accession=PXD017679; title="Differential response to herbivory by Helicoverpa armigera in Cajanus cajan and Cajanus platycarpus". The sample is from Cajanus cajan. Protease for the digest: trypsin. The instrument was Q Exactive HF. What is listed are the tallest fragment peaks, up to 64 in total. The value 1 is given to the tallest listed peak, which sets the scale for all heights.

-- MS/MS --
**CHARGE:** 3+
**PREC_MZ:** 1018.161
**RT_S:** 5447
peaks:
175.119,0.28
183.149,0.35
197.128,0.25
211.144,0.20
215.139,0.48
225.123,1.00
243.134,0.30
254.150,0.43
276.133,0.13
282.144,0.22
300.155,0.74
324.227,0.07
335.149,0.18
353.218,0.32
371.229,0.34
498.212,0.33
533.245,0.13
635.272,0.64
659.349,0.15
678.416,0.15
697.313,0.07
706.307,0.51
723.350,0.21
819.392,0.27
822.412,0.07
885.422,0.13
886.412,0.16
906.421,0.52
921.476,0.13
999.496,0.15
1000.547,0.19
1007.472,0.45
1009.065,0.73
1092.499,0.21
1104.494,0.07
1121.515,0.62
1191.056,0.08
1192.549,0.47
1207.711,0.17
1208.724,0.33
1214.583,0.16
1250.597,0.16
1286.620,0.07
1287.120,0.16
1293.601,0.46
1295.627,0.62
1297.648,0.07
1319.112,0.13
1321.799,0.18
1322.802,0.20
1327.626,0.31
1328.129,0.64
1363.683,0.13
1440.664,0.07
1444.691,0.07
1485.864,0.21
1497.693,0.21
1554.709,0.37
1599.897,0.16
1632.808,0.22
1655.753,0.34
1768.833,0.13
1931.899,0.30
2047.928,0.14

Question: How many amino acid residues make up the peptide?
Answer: 27 residues.

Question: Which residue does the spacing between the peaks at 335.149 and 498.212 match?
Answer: The interval measures 163.063 and matches tyrosine (Y), residue mass 163.063.

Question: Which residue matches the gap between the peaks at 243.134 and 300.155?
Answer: Observed difference: 57.021. Matching residue: glycine (G). Residue mass: 57.021.

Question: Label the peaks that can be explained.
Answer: 175.12 -> y1, 335.15 -> y2, 498.21 -> y3, 635.27 -> y4, 706.31 -> y5, 819.39 -> y6, 906.42 -> y7, 1007.47 -> y8, 1121.52 -> y9, 1192.55 -> y10, 1293.60 -> y11, 1440.66 -> y12, 1497.69 -> y13, 1554.71 -> y14, 1655.75 -> y15, 1768.83 -> y16, 1931.90 -> y17, 1092.50 -> y19^2, 1327.63 -> y23^2, 243.13 -> b2, 300.16 -> b3, 1104.49 -> y9-NH3, 1295.63 -> y23-CH4SO^2, 1319.11 -> y23-NH3^2, 225.12 -> b2-H2O, 282.14 -> b3-H2O, 215.14 -> a2, 183.15 -> internal PI-CO, 197.13 -> internal VP, 211.14 -> internal PI, 254.15 -> internal GVP, 324.23 -> internal PII, 723.35 -> internal PIIM[+15.9949]HD, 1328.13 -> y23^2 13C

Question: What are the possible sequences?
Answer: ELGVPIIM[+15.9949]HDYLTGGFTANTSLAHYC[+57.0215]R (firm, 99%)

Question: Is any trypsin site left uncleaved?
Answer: Zero.